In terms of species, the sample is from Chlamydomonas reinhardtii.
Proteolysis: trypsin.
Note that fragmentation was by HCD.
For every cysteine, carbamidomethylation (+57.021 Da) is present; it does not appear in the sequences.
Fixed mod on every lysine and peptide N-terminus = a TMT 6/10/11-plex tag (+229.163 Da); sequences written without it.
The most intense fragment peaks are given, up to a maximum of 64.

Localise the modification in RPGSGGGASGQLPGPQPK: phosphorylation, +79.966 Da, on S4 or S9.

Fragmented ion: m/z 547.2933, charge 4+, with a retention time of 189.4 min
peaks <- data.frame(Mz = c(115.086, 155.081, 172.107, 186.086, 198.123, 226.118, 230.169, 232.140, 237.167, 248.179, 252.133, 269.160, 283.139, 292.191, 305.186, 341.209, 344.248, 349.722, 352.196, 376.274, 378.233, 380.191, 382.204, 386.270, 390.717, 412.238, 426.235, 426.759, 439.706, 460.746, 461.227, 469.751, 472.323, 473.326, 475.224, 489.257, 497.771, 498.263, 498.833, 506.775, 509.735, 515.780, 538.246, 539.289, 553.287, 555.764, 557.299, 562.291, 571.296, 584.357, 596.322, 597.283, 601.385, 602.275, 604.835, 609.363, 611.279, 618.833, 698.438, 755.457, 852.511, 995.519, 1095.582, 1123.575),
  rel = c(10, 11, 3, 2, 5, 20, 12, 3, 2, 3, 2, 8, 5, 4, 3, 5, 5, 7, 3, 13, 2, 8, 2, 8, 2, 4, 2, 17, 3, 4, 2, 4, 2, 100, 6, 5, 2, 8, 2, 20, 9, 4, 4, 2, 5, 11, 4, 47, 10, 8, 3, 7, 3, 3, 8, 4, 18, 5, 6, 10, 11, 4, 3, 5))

b7++ at 439.706 and b8++ at 475.224 can be matched with the modification on S4, but not with it on S9. The position is S4, as in RPGS(ph)GGGASGQLPGPQPK.

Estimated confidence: confident, 99%
Peak assignments:
* 473.326 = y2
* 562.291 = b11-H3PO4++
* 226.118 = int(PQ)
* 611.279 = b11++
* 426.759 = y6++
* 376.274 = y1
* 230.169 = intact tag
* 852.511 = y6
* 155.081 = int(PG)
* 755.457 = y5
* 509.735 = b9-H2O++
* 386.270 = b1
* 498.263 = b10-H3PO4++
* 584.357 = y3-NH3
* 380.191 = int(PGPQ)
* 349.722 = y4++
* 698.438 = y4
* 475.224 = b8++
* 341.209 = y4-NH3++
* 198.123 = int(PQ-CO)
* 1123.575 = b11-H3PO4
* 618.833 = b12-H3PO4++
* 283.139 = int(GPQ)
* 609.363 = b4-H3PO4
* 538.246 = b10-H2O++
* 469.751 = b9-H3PO4++
* 995.519 = b10-H3PO4
* 602.275 = b11-H2O++
* 601.385 = y3
* 439.706 = b7++
* 305.186 = b4-H3PO4++
* 237.167 = y2++
* 426.235 = b8-H3PO4++
* 390.717 = b7-H3PO4++
* 252.133 = int(PGP)
* 378.233 = y5++
* 186.086 = int(GQ)